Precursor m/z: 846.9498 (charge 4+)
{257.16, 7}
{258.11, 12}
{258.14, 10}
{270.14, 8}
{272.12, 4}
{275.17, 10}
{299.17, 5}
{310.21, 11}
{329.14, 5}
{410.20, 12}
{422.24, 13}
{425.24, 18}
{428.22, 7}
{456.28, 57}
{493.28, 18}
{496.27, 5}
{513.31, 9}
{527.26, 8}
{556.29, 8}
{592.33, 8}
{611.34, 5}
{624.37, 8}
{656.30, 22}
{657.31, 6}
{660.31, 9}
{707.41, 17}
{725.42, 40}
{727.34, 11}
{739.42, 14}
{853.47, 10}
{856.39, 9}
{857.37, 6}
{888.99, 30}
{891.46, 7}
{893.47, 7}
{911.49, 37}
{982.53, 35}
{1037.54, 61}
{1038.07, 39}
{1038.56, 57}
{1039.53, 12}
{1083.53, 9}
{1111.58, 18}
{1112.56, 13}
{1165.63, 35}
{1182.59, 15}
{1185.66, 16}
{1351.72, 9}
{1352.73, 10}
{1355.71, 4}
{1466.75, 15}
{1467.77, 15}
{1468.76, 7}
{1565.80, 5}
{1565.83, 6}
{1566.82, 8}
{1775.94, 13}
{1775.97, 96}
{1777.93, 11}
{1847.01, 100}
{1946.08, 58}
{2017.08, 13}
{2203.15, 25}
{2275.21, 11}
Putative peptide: KVEVPATWAEAEGAVAPLVDSVKPNSFVAFQK (confident)
Mods: none
Molecular formula: C156H242N38O46
Monoisotopic mass: 3383.7765 Da
Precursor error: -1.9 ppm
Matched intensity: 71%
Cleavages seen: 20 of 31
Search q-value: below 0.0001
From protein: assimilatory sulfite reductase (NADPH) (SMACR_00661, A0A8S8ZWQ2)
Observed mass: 3383.770 Da
Residues the ladder does not order: K1-V4, P5-A6, E12-G13, P17-L18, S21-V22, P24-S26, F27-V28, Q31-K32
Fragment matches: 257.16 is y2-H2O; 258.11 is int(AEG); 258.14 is y2-NH3; 270.14 is int(PAT); 272.12 is int(AEA); 275.17 is y2; 299.17 is int(GAVA); 310.21 is int(PLV); 329.14 is int(AEGA); 422.24 is y3; 425.24 is int(VEVP); 456.28 is b4; 493.28 is y4; 527.26 is int(PATWA); 556.29 is b10++; 611.34 is int(PLVDSV); 624.37 is b6; 656.30 is int(PATWAE); 707.41 is b7-H2O; 725.42 is b7; 739.42 is y6; 893.47 is b8-H2O; 911.49 is b8; 982.53 is b9; 1037.54 is y9; 1111.58 is b10; 1165.63 is y10; 1182.59 is b11; 1351.72 is y12; 1352.73 is y12 isotope; 1466.75 is y13; 1565.83 is y14; 1566.82 is y14 isotope; 1775.97 is y16; 1847.01 is y17; 1946.08 is y18; 2017.08 is y19; 2203.15 is y21

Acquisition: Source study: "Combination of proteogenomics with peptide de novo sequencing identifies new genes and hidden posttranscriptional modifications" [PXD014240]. The sample is from Sordaria macrospora. Recorded for this sample: strain: R19027 (wild type); genotype: wild type; genome: PRJNA391581; material: mycelium; time: 7 days; medium: BMM liquid medium; method: trypsin digestion, pH 8. enzyme=trypsin.